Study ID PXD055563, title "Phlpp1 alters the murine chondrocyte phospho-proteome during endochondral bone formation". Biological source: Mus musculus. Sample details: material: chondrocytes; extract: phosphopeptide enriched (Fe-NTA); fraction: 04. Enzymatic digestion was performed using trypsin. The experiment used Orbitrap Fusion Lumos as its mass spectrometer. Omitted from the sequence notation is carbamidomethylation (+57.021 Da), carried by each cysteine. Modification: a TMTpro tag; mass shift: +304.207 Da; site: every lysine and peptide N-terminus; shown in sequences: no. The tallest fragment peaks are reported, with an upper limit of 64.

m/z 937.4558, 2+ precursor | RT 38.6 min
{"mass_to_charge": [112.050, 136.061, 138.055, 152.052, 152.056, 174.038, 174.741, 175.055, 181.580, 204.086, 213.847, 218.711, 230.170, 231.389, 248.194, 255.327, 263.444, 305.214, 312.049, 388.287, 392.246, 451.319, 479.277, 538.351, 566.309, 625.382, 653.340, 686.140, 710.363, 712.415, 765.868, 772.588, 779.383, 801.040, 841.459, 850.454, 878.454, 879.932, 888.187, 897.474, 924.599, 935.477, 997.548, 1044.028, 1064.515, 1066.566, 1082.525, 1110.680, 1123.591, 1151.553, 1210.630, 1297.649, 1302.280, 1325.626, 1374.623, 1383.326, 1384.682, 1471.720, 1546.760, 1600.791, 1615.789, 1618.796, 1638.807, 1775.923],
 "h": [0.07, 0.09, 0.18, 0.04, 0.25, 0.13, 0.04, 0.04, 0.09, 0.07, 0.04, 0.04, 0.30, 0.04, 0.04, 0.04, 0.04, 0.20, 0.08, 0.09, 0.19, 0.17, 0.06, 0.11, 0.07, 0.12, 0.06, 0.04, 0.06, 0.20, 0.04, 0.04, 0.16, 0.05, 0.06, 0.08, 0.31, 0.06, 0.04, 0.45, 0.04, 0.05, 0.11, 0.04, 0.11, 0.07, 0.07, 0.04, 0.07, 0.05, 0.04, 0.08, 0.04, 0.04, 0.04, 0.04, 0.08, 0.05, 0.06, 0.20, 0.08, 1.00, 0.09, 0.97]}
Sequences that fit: {"SSSSGS[Phospho]VGESSSK": "99%"}
Theoretical neutral mass: 1872.8963 Da | Intensity explained: 31% | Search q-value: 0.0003 | Protein match: Keratin, type I cytoskeletal 10 (KRT10, P13645) | Position in protein: 568-580 | Organism: Homo sapiens | Residues whose order the peaks leave open: V7-G8
Annotated peaks: 305.214: intact tag | 392.246: b(1) | 451.319: y(1) | 479.277: b(2) | 538.351: y(2) | 566.309: b(3) | 625.382: y(3) | 653.340: b(4) | 710.363: b(5) | 712.415: y(4) | 779.383: b(6)-H3PO4 | 841.459: y(5) | 878.454: b(7)-H3PO4 | 935.477: b(8)-H3PO4 | 997.548: y(7) | 1064.515: b(9)-H3PO4 | 1066.566: y(8)-H3PO4 | 1123.591: y(9)-H3PO4 | 1151.553: b(10)-H3PO4 | 1210.630: y(10)-H3PO4 | 1297.649: y(11)-H3PO4 | 1384.682: y(12)-H3PO4